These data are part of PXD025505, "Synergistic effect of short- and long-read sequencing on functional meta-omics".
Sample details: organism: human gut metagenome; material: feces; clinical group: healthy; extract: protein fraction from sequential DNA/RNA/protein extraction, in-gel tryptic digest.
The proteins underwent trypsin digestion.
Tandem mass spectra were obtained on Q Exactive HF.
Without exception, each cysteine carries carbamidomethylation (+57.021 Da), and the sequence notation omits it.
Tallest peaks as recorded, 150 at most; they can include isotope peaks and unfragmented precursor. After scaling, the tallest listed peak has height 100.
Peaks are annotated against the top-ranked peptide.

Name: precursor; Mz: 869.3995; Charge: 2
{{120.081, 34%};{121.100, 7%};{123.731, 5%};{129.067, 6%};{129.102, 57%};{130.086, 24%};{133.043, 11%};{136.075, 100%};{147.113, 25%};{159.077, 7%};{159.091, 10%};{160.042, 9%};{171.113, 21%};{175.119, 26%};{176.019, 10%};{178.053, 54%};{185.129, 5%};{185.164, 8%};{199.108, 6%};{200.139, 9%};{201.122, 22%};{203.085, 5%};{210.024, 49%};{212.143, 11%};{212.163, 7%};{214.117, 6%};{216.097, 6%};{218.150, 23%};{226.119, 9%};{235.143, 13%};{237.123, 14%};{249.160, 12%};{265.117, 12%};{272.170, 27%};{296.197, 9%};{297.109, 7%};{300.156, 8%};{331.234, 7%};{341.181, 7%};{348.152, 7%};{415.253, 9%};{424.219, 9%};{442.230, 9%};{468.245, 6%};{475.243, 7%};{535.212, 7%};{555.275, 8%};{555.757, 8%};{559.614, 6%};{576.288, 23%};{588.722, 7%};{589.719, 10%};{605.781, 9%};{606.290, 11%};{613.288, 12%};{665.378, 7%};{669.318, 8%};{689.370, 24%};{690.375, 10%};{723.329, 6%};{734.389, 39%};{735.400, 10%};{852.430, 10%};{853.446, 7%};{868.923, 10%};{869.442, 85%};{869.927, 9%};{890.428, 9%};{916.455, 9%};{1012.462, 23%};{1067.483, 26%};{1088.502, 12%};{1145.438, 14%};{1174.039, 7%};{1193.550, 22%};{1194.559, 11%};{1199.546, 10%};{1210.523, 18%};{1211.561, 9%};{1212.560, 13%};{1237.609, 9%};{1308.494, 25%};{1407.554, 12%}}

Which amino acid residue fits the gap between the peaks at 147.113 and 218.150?
It works out to 71.037, which fits alanine (A) (residue mass 71.037).

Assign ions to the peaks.
ion	m/z
imm. F	120.081
y1-H2O	129.102
y1-NH3	130.086
imm. C(cam)	133.043
imm. Y	136.075
y1	147.113
y2-H2O	200.139
y2-NH3	201.122
y2	218.150
a2	237.123
b2	265.117
y3	331.234
b3-H2O	348.152
y10++	613.288
y7	916.455
y9	1088.502
b9	1145.438
b10	1308.494
b11	1407.554

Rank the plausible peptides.
- TYTFHGDCYYVLAK, high